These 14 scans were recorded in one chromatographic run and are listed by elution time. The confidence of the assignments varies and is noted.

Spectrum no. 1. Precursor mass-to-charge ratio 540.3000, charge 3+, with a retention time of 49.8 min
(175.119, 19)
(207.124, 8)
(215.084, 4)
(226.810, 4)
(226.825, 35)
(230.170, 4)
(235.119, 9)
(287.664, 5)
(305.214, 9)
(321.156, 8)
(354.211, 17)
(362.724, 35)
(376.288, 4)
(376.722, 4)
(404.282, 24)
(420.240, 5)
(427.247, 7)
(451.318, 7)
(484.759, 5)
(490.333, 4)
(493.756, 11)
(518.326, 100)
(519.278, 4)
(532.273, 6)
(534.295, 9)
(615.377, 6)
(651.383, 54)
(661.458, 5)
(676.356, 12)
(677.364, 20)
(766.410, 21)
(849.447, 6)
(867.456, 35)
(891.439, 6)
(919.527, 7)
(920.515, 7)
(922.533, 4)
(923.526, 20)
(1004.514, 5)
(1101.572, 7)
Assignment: [+304.2071]-VNPHTN[+0.9840]SLIYR 0.99
Formula: C66[13C]7H116N18[15N]2O21 | Backbone bonds with an ion: 7 of 10 | Taxon: Bdellovibrio bacteriovorus
Assignments:
(175.119, 19) y1+
(207.124, 8) int. PH-CO
(215.084, 4) ?
(226.810, 4) ?
(226.825, 35) ?
(230.170, 4) ?
(235.119, 9) int. PH
(287.664, 5) ?
(305.214, 9) whole tag
(321.156, 8) y2-NH3+
(354.211, 17) ?
(362.724, 35) ?
(376.288, 4) a1+
(376.722, 4) b4++
(404.282, 24) b1+
(420.240, 5) ?
(427.247, 7) b5++
(451.318, 7) ?
(484.759, 5) b6++
(490.333, 4) a2+
(493.756, 11) y8-H2O++
(518.326, 100) b2+
(519.278, 4) ?
(532.273, 6) ?
(534.295, 9) precursor-H2O+++
(615.377, 6) b3+
(651.383, 54) y5+
(661.458, 5) ?
(676.356, 12) ?
(677.364, 20) ?
(766.410, 21) y6+
(849.447, 6) y7-H2O+
(867.456, 35) y7+
(891.439, 6) ?
(919.527, 7) ?
(920.515, 7) ?
(922.533, 4) ?
(923.526, 20) ?
(1004.514, 5) y8+
(1101.572, 7) y9+

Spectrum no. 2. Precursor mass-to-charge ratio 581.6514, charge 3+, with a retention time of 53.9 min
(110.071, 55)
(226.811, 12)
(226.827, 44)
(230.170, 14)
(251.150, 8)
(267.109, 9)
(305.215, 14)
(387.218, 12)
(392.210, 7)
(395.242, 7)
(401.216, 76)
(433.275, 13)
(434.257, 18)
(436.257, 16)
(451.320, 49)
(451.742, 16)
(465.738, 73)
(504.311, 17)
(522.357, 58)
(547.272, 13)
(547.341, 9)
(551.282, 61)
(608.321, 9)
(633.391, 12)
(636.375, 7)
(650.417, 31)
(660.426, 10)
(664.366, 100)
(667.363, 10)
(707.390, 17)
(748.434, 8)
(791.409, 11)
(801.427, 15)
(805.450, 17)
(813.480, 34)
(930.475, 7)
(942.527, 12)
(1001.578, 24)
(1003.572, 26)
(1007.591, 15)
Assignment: [+304.2071]-MN[+0.9840]LHEYQAK[+304.2071] 0.70 / [+304.2071]-MN[+0.9840]IHEYQAK[+304.2071] 0.30
Mass alone cannot separate the I and L versions.
Assignments, taking the likeliest candidate:
(110.071, 55) imm. H
(226.811, 12) ?
(226.827, 44) ?
(230.170, 14) ?
(251.150, 8) int. LH
(267.109, 9) int. HE
(305.215, 14) whole tag
(387.218, 12) ?
(392.210, 7) b4-H2O++
(395.242, 7) ?
(401.216, 76) b4++
(433.275, 13) ?
(434.257, 18) ?
(436.257, 16) b1+
(451.320, 49) y1+
(451.742, 16) ?
(465.738, 73) b5++
(504.311, 17) ?
(522.357, 58) y2+
(547.272, 13) b6++
(547.341, 9) ?
(551.282, 61) b2+
(608.321, 9) ?
(633.391, 12) y3-NH3+
(636.375, 7) a3+
(650.417, 31) y3+
(660.426, 10) ?
(664.366, 100) b3+
(667.363, 10) ?
(707.390, 17) ?
(748.434, 8) ?
(791.409, 11) ?
(801.427, 15) b4+
(805.450, 17) ?
(813.480, 34) y4+
(930.475, 7) b5+
(942.527, 12) y5+
(1001.578, 24) ?
(1003.572, 26) ?
(1007.591, 15) ?

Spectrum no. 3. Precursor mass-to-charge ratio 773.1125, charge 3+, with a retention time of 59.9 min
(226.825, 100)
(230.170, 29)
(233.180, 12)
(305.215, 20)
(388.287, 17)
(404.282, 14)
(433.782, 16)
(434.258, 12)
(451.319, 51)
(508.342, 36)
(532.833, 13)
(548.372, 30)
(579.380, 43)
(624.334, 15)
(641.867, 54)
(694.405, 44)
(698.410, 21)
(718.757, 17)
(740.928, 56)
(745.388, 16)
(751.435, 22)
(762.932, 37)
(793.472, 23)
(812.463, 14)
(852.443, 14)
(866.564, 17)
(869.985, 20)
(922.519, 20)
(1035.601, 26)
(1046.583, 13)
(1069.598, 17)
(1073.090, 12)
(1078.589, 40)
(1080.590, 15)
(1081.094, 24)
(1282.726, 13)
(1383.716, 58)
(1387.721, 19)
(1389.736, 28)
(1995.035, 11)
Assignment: [+304.2071]-EK[+304.2071]PTW[+31.9898]LEVDAGK[+304.2071] 0.90
Formula: C86[13C]21H172N18[15N]6O31 | Backbone bonds with an ion: 10 of 11
Assignments:
(226.825, 100) ?
(230.170, 29) ?
(233.180, 12) ?
(305.215, 20) whole tag
(388.287, 17) ?
(404.282, 14) ?
(433.782, 16) b2++
(434.258, 12) b1+
(451.319, 51) y1+
(508.342, 36) y2+
(532.833, 13) b4++
(548.372, 30) ?
(579.380, 43) y3+
(624.334, 15) ?
(641.867, 54) b5++
(694.405, 44) y4+
(698.410, 21) b6++
(718.757, 17) ?
(740.928, 56) ?
(745.388, 16) ?
(751.435, 22) ?
(762.932, 37) b7++
(793.472, 23) y5+
(812.463, 14) b8++
(852.443, 14) ?
(866.564, 17) b2+
(869.985, 20) b9++
(922.519, 20) y6+
(1035.601, 26) y7+
(1046.583, 13) ?
(1069.598, 17) ?
(1073.090, 12) ?
(1078.589, 40) ?
(1080.590, 15) ?
(1081.094, 24) ?
(1282.726, 13) b5+
(1383.716, 58) ?
(1387.721, 19) ?
(1389.736, 28) ?
(1995.035, 11) ?

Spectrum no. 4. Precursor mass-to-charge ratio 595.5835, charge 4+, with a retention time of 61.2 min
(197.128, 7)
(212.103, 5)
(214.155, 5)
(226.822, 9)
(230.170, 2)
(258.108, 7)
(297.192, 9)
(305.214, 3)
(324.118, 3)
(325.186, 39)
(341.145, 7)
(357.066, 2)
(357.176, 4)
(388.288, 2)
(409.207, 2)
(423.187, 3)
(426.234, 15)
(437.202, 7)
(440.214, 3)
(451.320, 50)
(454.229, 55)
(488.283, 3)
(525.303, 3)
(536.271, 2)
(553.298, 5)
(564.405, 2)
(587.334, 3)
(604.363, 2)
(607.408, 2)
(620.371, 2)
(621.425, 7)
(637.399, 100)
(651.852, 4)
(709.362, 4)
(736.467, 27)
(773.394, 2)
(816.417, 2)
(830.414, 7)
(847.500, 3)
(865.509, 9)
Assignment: [+304.2071]-LADLRGQN[+0.9840]EDQNVGIK[+304.2071] 0.60 / [+304.2071]-LADLRGQ[+0.9840]NEDQNVGIK[+304.2071] 0.35
Localization is not certain.
Assignments, taking the likeliest candidate:
(197.128, 7) ?
(212.103, 5) ?
(214.155, 5) ?
(226.822, 9) ?
(230.170, 2) ?
(258.108, 7) ?
(297.192, 9) ?
(305.214, 3) whole tag
(324.118, 3) ?
(325.186, 39) ?
(341.145, 7) ?
(357.066, 2) ?
(357.176, 4) ?
(388.288, 2) ?
(409.207, 2) ?
(423.187, 3) ?
(426.234, 15) ?
(437.202, 7) ?
(440.214, 3) ?
(451.320, 50) y1+
(454.229, 55) ?
(488.283, 3) ?
(525.303, 3) ?
(536.271, 2) ?
(553.298, 5) ?
(564.405, 2) y2+
(587.334, 3) b8++
(604.363, 2) b3+
(607.408, 2) ?
(620.371, 2) ?
(621.425, 7) y3+
(637.399, 100) ?
(651.852, 4) b9++
(709.362, 4) b10++
(736.467, 27) ?
(773.394, 2) b11++
(816.417, 2) ?
(830.414, 7) b12++
(847.500, 3) ?
(865.509, 9) ?

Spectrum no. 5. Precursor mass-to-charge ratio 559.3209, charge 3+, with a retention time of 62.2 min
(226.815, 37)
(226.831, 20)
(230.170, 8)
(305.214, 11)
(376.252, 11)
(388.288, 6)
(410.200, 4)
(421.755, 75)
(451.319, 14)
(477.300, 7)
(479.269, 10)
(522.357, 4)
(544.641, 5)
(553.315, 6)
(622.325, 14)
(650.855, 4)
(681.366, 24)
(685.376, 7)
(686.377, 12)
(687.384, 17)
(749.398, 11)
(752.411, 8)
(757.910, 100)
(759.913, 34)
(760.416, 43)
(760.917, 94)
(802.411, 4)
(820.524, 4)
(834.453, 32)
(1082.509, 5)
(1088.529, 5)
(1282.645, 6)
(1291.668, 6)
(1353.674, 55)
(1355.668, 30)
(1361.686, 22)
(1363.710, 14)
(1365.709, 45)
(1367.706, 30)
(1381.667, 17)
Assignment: [+304.2071]-ATLEDLGQAK[+304.2071] and a sodium ion in place of a proton (+21.982 Da), position not fixed by the fragments 0.40
Assignments:
(226.815, 37) ?
(226.831, 20) ?
(230.170, 8) ?
(305.214, 11) whole tag
(376.252, 11) b1+
(388.288, 6) ?
(410.200, 4) ?
(421.755, 75) ?
(451.319, 14) y1+
(477.300, 7) b2+
(479.269, 10) y6++
(522.357, 4) y2+
(544.641, 5) ?
(553.315, 6) precursor-H2O+++
(622.325, 14) ?
(650.855, 4) y9++
(681.366, 24) ?
(685.376, 7) ?
(686.377, 12) ?
(687.384, 17) ?
(749.398, 11) ?
(752.411, 8) ?
(757.910, 100) ?
(759.913, 34) ?
(760.416, 43) ?
(760.917, 94) ?
(802.411, 4) ?
(820.524, 4) y5+
(834.453, 32) ?
(1082.509, 5) ?
(1088.529, 5) ?
(1282.645, 6) ?
(1291.668, 6) ?
(1353.674, 55) ?
(1355.668, 30) ?
(1361.686, 22) ?
(1363.710, 14) ?
(1365.709, 45) ?
(1367.706, 30) ?
(1381.667, 17) ?

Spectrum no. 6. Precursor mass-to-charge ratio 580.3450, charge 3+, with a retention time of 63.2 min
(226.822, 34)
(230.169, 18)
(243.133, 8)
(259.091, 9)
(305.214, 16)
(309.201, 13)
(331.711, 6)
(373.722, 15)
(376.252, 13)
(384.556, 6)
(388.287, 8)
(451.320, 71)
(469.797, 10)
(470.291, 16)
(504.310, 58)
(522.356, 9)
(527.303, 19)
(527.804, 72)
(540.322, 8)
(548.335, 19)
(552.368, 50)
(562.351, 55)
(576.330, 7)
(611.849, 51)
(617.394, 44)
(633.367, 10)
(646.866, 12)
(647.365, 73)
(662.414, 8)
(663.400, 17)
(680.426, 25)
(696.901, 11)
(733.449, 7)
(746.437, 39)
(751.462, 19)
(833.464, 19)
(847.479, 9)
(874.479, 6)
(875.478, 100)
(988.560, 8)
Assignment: [+304.2071]-AQLQ[+0.9840]EIAQTK[+304.2071] 0.99
Formula: C64[13C]14H133N15[15N]4O24 | Backbone bonds with an ion: 9 of 9
Assignments:
(226.822, 34) ?
(230.169, 18) ?
(243.133, 8) int. LQ[+0.9840]
(259.091, 9) int. Q[+0.9840]E
(305.214, 16) whole tag
(309.201, 13) ?
(331.711, 6) y3-H2O++
(373.722, 15) ?
(376.252, 13) b1+
(384.556, 6) ?
(388.287, 8) ?
(451.320, 71) y1+
(469.797, 10) ?
(470.291, 16) ?
(504.310, 58) b2+
(522.356, 9) ?
(527.303, 19) ?
(527.804, 72) ?
(540.322, 8) ?
(548.335, 19) ?
(552.368, 50) y2+
(562.351, 55) ?
(576.330, 7) ?
(611.849, 51) ?
(617.394, 44) b3+
(633.367, 10) ?
(646.866, 12) ?
(647.365, 73) ?
(662.414, 8) y3-H2O+
(663.400, 17) y3-NH3+
(680.426, 25) y3+
(696.901, 11) ?
(733.449, 7) y4-H2O+
(746.437, 39) b4+
(751.462, 19) y4+
(833.464, 19) ?
(847.479, 9) a5+
(874.479, 6) ?
(875.478, 100) b5+
(988.560, 8) b6+

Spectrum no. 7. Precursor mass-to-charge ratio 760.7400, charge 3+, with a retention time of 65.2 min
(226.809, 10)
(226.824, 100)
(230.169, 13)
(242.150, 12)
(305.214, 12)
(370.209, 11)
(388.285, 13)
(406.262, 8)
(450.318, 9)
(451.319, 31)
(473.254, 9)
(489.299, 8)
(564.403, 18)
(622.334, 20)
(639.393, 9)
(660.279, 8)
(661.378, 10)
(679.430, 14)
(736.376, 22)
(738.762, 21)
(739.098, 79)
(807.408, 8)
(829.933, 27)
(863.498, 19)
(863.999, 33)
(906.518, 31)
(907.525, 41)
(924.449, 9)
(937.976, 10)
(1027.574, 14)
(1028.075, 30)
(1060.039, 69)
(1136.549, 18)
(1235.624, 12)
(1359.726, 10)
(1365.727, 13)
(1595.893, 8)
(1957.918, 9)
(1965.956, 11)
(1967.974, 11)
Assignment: [+304.2071]-TTDNPVLVGTGMESTK[+304.2071] with a sodium ion in place of a proton (+21.982 Da) (unlocalised) 0.90
Taxon: Bdellovibrio bacteriovorus
Assignments:
(226.809, 10) ?
(226.824, 100) ?
(230.169, 13) ?
(242.150, 12) ?
(305.214, 12) whole tag
(370.209, 11) ?
(388.285, 13) ?
(406.262, 8) b1+
(450.318, 9) ?
(451.319, 31) y1+
(473.254, 9) ?
(489.299, 8) b2-H2O+
(564.403, 18) ?
(622.334, 20) b3+
(639.393, 9) y3+
(660.279, 8) ?
(661.378, 10) ?
(679.430, 14) ?
(736.376, 22) b4+
(738.762, 21) ?
(739.098, 79) ?
(807.408, 8) ?
(829.933, 27) y13++
(863.498, 19) ?
(863.999, 33) ?
(906.518, 31) ?
(907.525, 41) ?
(924.449, 9) ?
(937.976, 10) y15++
(1027.574, 14) b7-H2O+
(1028.075, 30) ?
(1060.039, 69) ?
(1136.549, 18) y8+
(1235.624, 12) y9+
(1359.726, 10) b11+
(1365.727, 13) ?
(1595.893, 8) ?
(1957.918, 9) ?
(1965.956, 11) ?
(1967.974, 11) ?

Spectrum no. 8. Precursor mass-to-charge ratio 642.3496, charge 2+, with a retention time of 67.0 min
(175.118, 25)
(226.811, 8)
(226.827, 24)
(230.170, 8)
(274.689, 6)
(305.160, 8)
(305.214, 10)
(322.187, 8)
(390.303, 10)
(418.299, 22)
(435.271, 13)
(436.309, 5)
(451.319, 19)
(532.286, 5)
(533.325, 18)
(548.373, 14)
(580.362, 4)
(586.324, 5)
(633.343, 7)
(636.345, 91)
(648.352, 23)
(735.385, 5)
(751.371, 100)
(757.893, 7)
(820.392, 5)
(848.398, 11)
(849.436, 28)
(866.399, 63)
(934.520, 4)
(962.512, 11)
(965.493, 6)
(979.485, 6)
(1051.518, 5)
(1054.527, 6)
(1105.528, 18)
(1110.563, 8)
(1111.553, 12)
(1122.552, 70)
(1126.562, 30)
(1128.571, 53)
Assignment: [+304.2071]-LN[+0.9840]DSNLFR 0.99
Formula: C50[13C]7H91N13[15N]2O18 | Backbone bonds with an ion: 7 of 7
Assignments:
(175.118, 25) y1+
(226.811, 8) ?
(226.827, 24) ?
(230.170, 8) ?
(274.689, 6) ?
(305.160, 8) y2-NH3+
(305.214, 10) whole tag
(322.187, 8) y2+
(390.303, 10) a1+
(418.299, 22) b1+
(435.271, 13) y3+
(436.309, 5) ?
(451.319, 19) ?
(532.286, 5) y4-NH3+
(533.325, 18) b2+
(548.373, 14) ?
(580.362, 4) ?
(586.324, 5) ?
(633.343, 7) precursor-H2O++
(636.345, 91) y5+
(648.352, 23) b3+
(735.385, 5) b4+
(751.371, 100) y6+
(757.893, 7) ?
(820.392, 5) ?
(848.398, 11) ?
(849.436, 28) ?
(866.399, 63) y7+
(934.520, 4) a6+
(962.512, 11) b6+
(965.493, 6) ?
(979.485, 6) ?
(1051.518, 5) ?
(1054.527, 6) ?
(1105.528, 18) ?
(1110.563, 8) ?
(1111.553, 12) ?
(1122.552, 70) ?
(1126.562, 30) ?
(1128.571, 53) ?

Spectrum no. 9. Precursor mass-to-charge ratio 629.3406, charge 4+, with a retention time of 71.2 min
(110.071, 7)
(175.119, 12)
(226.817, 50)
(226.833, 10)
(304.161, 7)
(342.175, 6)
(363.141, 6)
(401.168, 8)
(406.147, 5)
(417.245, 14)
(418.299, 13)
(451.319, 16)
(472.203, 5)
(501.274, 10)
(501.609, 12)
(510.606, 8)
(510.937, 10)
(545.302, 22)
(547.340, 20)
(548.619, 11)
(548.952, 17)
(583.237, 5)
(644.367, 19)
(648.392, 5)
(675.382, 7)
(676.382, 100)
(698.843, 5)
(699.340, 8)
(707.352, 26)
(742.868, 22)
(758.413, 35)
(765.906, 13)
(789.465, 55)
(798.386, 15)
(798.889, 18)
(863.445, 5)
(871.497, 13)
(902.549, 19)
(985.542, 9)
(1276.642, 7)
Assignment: [+304.2071]-LEEIIQAHD[-18.0106]GHNLNVQLER 0.85
Formula: C103[13C]7H177N31[15N]2O34 | Backbone bonds with an ion: 16 of 18
Assignments:
(110.071, 7) imm. H
(175.119, 12) y1+
(226.817, 50) ?
(226.833, 10) ?
(304.161, 7) y2+
(342.175, 6) int. NLN
(363.141, 6) int. AHD[-18.0106]G
(401.168, 8) ?
(406.147, 5) int. D[-18.0106]GHN
(417.245, 14) y3+
(418.299, 13) b1+
(451.319, 16) ?
(472.203, 5) ?
(501.274, 10) ?
(501.609, 12) ?
(510.606, 8) b11+++
(510.937, 10) b11+++ M+1
(545.302, 22) y4+
(547.340, 20) b2+
(548.619, 11) b12+++
(548.952, 17) b12+++ M+1
(583.237, 5) ?
(644.367, 19) y5+
(648.392, 5) a3+
(675.382, 7) ?
(676.382, 100) b3+
(698.843, 5) y12-NH3++
(699.340, 8) y12-NH3++ M+1
(707.352, 26) y12++
(742.868, 22) y13++
(758.413, 35) y6+
(765.906, 13) ?
(789.465, 55) b4+
(798.386, 15) y14-NH3++
(798.889, 18) y14-NH3++ M+1
(863.445, 5) y15++
(871.497, 13) y7+
(902.549, 19) b5+
(985.542, 9) y8+
(1276.642, 7) y11+

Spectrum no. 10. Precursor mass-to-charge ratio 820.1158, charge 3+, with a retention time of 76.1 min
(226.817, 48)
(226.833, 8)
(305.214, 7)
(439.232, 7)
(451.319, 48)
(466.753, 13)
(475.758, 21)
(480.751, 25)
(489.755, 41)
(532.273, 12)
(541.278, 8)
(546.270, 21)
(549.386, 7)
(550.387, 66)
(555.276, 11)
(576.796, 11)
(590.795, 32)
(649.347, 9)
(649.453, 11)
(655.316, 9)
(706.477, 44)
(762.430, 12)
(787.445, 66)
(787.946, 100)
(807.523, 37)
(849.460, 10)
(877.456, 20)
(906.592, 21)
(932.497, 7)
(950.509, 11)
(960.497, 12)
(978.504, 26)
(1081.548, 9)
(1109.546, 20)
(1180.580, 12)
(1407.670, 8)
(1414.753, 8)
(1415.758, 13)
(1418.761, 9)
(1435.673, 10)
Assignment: [+304.2071]-S[+27.9949]QTLDTMAEGSVVTGVVK[+304.2071] 0.55 / [+304.2071]-SQT[+27.9949]LDTMAEGSVVTGVVK[+304.2071] 0.30
Localization is not certain.
Taxon: Bdellovibrio bacteriovorus
Assignments, taking the likeliest candidate:
(226.817, 48) ?
(226.833, 8) ?
(305.214, 7) whole tag
(439.232, 7) ?
(451.319, 48) y1+
(466.753, 13) ?
(475.758, 21) ?
(480.751, 25) ?
(489.755, 41) ?
(532.273, 12) ?
(541.278, 8) ?
(546.270, 21) ?
(549.386, 7) ?
(550.387, 66) y2+
(555.276, 11) ?
(576.796, 11) ?
(590.795, 32) ?
(649.347, 9) b3+
(649.453, 11) y3+
(655.316, 9) ?
(706.477, 44) y4+
(762.430, 12) b4+
(787.445, 66) ?
(787.946, 100) ?
(807.523, 37) y5+
(849.460, 10) a5+
(877.456, 20) b5+
(906.592, 21) y6+
(932.497, 7) ?
(950.509, 11) a6+
(960.497, 12) b6-H2O+
(978.504, 26) b6+
(1081.548, 9) a7+
(1109.546, 20) b7+
(1180.580, 12) b8+
(1407.670, 8) ?
(1414.753, 8) ?
(1415.758, 13) ?
(1418.761, 9) ?
(1435.673, 10) b11-H2O+

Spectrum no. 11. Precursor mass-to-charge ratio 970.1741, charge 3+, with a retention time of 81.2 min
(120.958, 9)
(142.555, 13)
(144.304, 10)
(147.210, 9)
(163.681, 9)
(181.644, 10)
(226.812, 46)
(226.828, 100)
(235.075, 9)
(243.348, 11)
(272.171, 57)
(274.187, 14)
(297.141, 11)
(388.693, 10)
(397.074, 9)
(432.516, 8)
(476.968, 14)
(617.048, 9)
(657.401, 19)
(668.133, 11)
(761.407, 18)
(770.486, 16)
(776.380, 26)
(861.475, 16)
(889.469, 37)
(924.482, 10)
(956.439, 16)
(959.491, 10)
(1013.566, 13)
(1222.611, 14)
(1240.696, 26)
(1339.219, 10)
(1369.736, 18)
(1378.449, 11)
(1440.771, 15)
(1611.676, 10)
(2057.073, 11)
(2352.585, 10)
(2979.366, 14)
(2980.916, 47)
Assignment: [+304.2071]-NANDGISM[+15.9949]IQTAEGGLNEVGNIIVR selected as M+3 0.90
Formula: C115[13C]7H206N34[15N]2O43S | Backbone bonds with an ion: 8 of 24 | Taxon: Bdellovibrio bacteriovorus
Assignments:
(120.958, 9) ?
(142.555, 13) ?
(144.304, 10) ?
(147.210, 9) ?
(163.681, 9) ?
(181.644, 10) ?
(226.812, 46) ?
(226.828, 100) ?
(235.075, 9) ?
(243.348, 11) ?
(272.171, 57) ?
(274.187, 14) y2+
(297.141, 11) ?
(388.693, 10) ?
(397.074, 9) ?
(432.516, 8) ?
(476.968, 14) ?
(617.048, 9) ?
(657.401, 19) ?
(668.133, 11) ?
(761.407, 18) ?
(770.486, 16) y7+
(776.380, 26) b5+
(861.475, 16) a6+
(889.469, 37) b6+
(924.482, 10) ?
(956.439, 16) ?
(959.491, 10) ?
(1013.566, 13) y9+
(1222.611, 14) ?
(1240.696, 26) y12+
(1339.219, 10) ?
(1369.736, 18) y13+
(1378.449, 11) ?
(1440.771, 15) y14+
(1611.676, 10) ?
(2057.073, 11) ?
(2352.585, 10) ?
(2979.366, 14) ?
(2980.916, 47) ?

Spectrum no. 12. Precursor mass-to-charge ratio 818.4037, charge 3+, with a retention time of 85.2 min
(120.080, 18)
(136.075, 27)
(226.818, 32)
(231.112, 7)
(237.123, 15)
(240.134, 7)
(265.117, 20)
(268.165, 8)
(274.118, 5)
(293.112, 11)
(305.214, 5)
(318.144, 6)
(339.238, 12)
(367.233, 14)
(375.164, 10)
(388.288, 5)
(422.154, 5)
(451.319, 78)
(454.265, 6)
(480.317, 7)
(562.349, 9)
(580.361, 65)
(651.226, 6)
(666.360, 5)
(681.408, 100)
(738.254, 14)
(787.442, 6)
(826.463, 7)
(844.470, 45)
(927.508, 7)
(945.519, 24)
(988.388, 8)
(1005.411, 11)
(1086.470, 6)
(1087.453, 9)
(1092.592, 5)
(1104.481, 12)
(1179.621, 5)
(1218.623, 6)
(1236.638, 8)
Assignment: YEEDNSPLGVIGSFTYTEK[+304.2071] 0.99
Formula: C104[13C]7H166N22[15N]2O38 | Backbone bonds with an ion: 14 of 18
Assignments:
(120.080, 18) imm. F
(136.075, 27) imm. Y
(226.818, 32) ?
(231.112, 7) ?
(237.123, 15) ?
(240.134, 7) ?
(265.117, 20) a2+
(268.165, 8) int. PLG
(274.118, 5) ?
(293.112, 11) b2+
(305.214, 5) whole tag
(318.144, 6) ?
(339.238, 12) ?
(367.233, 14) int. PLGV
(375.164, 10) ?
(388.288, 5) ?
(422.154, 5) b3+
(451.319, 78) y1+
(454.265, 6) ?
(480.317, 7) int. PLGVI
(562.349, 9) y2-H2O+
(580.361, 65) y2+
(651.226, 6) b5+
(666.360, 5) y9-H2O++
(681.408, 100) y3+
(738.254, 14) b6+
(787.442, 6) ?
(826.463, 7) y4-H2O+
(844.470, 45) y4+
(927.508, 7) y5-H2O+
(945.519, 24) y5+
(988.388, 8) b9-NH3+
(1005.411, 11) b9+
(1086.470, 6) b10-H2O+
(1087.453, 9) b10-NH3+
(1092.592, 5) y6+
(1104.481, 12) b10+
(1179.621, 5) y7+
(1218.623, 6) y8-H2O+
(1236.638, 8) y8+

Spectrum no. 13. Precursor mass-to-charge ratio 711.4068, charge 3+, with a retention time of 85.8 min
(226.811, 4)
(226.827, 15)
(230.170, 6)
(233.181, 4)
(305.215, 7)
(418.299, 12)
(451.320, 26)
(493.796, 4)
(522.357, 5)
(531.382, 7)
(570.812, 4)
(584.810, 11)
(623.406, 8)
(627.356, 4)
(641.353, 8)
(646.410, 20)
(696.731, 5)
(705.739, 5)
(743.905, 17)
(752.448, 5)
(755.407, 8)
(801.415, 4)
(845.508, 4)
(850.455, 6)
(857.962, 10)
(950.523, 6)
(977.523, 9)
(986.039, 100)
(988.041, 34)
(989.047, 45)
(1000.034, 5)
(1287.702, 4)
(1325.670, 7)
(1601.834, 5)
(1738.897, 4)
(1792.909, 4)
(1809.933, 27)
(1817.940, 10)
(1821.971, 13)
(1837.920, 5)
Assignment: [+304.2071]-LIDQATAEIVETAK[+304.2071] with a sodium ion in place of a proton (+21.982 Da) (unlocalised) 0.90
Assignments:
(226.811, 4) ?
(226.827, 15) ?
(230.170, 6) ?
(233.181, 4) ?
(305.215, 7) whole tag
(418.299, 12) b1+
(451.320, 26) y1+
(493.796, 4) ?
(522.357, 5) y2+
(531.382, 7) b2+
(570.812, 4) ?
(584.810, 11) ?
(623.406, 8) y3+
(627.356, 4) ?
(641.353, 8) ?
(646.410, 20) b3+
(696.731, 5) ?
(705.739, 5) ?
(743.905, 17) y11++
(752.448, 5) y4+
(755.407, 8) ?
(801.415, 4) y12++
(845.508, 4) b5+
(850.455, 6) ?
(857.962, 10) y13++
(950.523, 6) ?
(977.523, 9) ?
(986.039, 100) ?
(988.041, 34) ?
(989.047, 45) ?
(1000.034, 5) ?
(1287.702, 4) y9+
(1325.670, 7) ?
(1601.834, 5) y12+
(1738.897, 4) ?
(1792.909, 4) ?
(1809.933, 27) ?
(1817.940, 10) ?
(1821.971, 13) ?
(1837.920, 5) ?

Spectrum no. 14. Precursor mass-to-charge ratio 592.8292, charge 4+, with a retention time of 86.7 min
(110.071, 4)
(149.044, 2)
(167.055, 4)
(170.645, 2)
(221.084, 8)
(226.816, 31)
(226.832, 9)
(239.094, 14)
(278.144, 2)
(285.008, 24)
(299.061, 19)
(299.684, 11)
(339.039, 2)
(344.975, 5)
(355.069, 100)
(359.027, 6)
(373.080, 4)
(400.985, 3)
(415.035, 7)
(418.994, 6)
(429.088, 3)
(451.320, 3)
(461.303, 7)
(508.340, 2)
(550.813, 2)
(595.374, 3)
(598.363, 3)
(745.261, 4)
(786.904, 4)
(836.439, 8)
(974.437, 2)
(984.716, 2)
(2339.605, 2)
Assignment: [+304.2071]-GVHVVEDDLLAALDSGK[+304.2071] plus a sodium ion in place of a proton (+21.982 Da), site not determined 0.90
Assignments:
(110.071, 4) imm. H
(149.044, 2) ?
(167.055, 4) ?
(170.645, 2) ?
(221.084, 8) ?
(226.816, 31) ?
(226.832, 9) ?
(239.094, 14) ?
(278.144, 2) ?
(285.008, 24) ?
(299.061, 19) ?
(299.684, 11) b3++
(339.039, 2) ?
(344.975, 5) ?
(355.069, 100) ?
(359.027, 6) ?
(373.080, 4) ?
(400.985, 3) ?
(415.035, 7) ?
(418.994, 6) ?
(429.088, 3) ?
(451.320, 3) y1+
(461.303, 7) b2+
(508.340, 2) y2+
(550.813, 2) y8++
(595.374, 3) y3+
(598.363, 3) b3+
(745.261, 4) ?
(786.904, 4) y12++
(836.439, 8) y13++
(974.437, 2) ?
(984.716, 2) ?
(2339.605, 2) ?

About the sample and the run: The peptides come from proteins digested with trypsin. The experiment used Orbitrap Fusion Lumos as its mass spectrometer.